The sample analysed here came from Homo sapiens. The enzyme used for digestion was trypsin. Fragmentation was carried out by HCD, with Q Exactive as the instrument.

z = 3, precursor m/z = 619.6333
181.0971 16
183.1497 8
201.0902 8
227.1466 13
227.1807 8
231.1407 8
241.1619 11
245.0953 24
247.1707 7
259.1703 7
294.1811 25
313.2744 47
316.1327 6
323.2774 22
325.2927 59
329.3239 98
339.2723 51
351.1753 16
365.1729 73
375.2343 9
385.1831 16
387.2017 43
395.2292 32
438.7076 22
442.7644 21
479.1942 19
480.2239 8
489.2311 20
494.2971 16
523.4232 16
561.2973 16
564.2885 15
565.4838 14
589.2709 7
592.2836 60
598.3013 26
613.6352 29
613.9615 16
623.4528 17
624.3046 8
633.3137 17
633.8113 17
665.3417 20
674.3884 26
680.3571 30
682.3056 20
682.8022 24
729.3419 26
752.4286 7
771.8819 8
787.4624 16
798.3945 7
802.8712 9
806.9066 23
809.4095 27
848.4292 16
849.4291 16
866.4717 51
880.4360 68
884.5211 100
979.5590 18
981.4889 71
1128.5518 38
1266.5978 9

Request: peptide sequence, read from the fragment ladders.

The precursor at m/z 619.6333, charge 3+, has a neutral mass of 1855.878 Da.

y series, reading in from the C-terminus, initial value water plus a proton (19.018):
y2 294.1811: +275.1633 = a gap that may be F + K (this step gives no order)
y3 395.2292: +101.0481 = T
y4 494.2971: +99.0679 = V
y(n) 680.3571: +186.0600 = a gap that may be W, or A + D, or E + G (this step gives no order)
y(n) 809.4095: +129.0524 = E
y(n) 880.4360: +71.0265 = A
y(n) 981.4889: +101.0529 = T
y(n) 1128.5518: +147.0629 = F
Spacing between the final y ion and MH+: 728.33 = a stretch that the mass alone does not identify

b series, N-terminal end first, starting from the mass of a proton (1.007):
b2 245.0953: +244.0880 = a gap that may be D + E, or M(+15.99) + P (this step gives no order)
b3 316.1327: +71.0374 = A
b4 479.1942: +163.0615 = Y
b5 592.2836: +113.0894 = L/I
b6 729.3419: +137.0583 = H

Putting the steps together: <gap 244.0880>AYLHFTAE<gap 186.0600>VT<gap 275.1633>. This is not a full sequence. Leu and Ile weigh the same, so both are written L.

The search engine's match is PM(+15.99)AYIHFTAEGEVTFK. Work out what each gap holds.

Gap 244.0880 -> PM(+15.99) (244.088)
Gap 186.0600 -> GE (186.064)
Gap 275.1633 -> FK (275.163)
Calculated mass 1855.881 Da; observed 1855.878 Da.

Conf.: 95%
Annotation: y2 (294.1811), y3 (395.2292), y4 (494.2971), y6 (680.3571), y7 (809.4095), y8 (880.4360), y9 (981.4889), y10 (1128.5518), y11++ (633.3137), y14++ (806.9066), b2 (245.0953), b3 (316.1327), b4 (479.1942), b5 (592.2836), b6 (729.3419), b6++ (365.1729), b7++ (438.7076), b8++ (489.2311), b10++ (589.2709), b12++ (682.3056), y11-H2O++ (624.3046), y14-NH3++ (798.3945), b2-CH4SO (181.0971), b6-CH4SO (665.3417), b8-H2O++ (480.2239), a5 (564.2885), p-CH4SO+++ (598.3013), p-H2O+++ (613.6352), p-NH3+++ (613.9615), y11++ M+1 (633.8113), b12++ M+1 (682.8022)